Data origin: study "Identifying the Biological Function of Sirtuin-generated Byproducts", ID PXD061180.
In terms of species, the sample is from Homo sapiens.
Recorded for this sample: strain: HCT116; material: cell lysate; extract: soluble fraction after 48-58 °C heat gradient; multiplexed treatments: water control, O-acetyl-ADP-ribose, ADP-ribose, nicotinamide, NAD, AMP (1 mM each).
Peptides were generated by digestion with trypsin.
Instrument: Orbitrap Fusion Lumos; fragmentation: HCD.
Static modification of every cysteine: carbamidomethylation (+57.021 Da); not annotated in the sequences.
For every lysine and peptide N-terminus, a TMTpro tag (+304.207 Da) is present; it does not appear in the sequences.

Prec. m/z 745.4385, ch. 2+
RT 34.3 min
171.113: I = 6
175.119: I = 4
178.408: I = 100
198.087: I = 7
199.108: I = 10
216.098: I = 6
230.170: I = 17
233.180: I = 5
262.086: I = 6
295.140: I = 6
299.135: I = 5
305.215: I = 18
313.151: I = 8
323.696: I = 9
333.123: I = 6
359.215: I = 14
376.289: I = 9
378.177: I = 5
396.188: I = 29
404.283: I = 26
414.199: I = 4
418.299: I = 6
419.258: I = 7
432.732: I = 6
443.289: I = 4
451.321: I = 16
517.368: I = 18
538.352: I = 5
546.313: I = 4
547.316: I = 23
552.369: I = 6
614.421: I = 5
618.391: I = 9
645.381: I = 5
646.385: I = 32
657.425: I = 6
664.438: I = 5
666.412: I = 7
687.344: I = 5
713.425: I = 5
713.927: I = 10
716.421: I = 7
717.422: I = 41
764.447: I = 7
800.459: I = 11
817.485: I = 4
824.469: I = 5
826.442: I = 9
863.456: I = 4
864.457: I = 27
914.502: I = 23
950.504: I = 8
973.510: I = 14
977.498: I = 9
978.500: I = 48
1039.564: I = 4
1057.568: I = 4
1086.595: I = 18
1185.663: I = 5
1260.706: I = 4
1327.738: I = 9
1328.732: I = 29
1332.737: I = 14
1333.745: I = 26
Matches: {"VIFCNTK": 0.99}
Calculated mass: 1488.8620 Da; Mass error: +0.3 ppm; Bond coverage: 6 of 6; Source protein: Eukaryotic initiation factor 4A-III (EIF4A3, P38919); Protein positions: 281-287; Taxon: Homo sapiens; Peptide ends: one end was not made by the enzyme; Residues the ladder does not order: none
Annotated peaks:
* 305.215 = whole tag
* 376.289 = a1
* 404.283 = b1
* 451.321 = y1
* 517.368 = b2
* 552.369 = y2
* 664.438 = b3
* 666.412 = y3
* 824.469 = b4
* 826.442 = y4
* 973.510 = y5
* 1039.564 = b6
* 1086.595 = y6